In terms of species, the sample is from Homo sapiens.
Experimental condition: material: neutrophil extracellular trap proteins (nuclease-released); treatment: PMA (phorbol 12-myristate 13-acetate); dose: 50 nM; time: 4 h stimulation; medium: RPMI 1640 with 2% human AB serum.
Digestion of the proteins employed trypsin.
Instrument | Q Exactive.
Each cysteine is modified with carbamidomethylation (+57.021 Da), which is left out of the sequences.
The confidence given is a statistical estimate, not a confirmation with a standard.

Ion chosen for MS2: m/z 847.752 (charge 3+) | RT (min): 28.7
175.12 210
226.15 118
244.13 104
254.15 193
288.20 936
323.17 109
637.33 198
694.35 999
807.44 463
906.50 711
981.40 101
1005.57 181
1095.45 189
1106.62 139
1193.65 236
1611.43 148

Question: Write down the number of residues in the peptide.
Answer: It contains 24 residues.

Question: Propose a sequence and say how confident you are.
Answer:
  TAASCFQSQNPGVSTVVLGAYDLR [0.99]

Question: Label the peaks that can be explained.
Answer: y1+ (175.12) | y2+ (288.20) | y5+ (637.33) | y6+ (694.35) | y7+ (807.44) | y8+ (906.50) | y9+ (1005.57) | y10+ (1106.62) | y11+ (1193.65) | b3+ (244.13) | b9+ (981.40) | b10+ (1095.45) | int(PGV) (254.15)

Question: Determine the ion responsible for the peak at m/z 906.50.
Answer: Assignment for m/z 906.50: y8+, i.e. the last 8 residues (VLGAYDLR), charge 1+.

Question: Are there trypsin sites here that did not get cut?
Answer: The peptide contains none.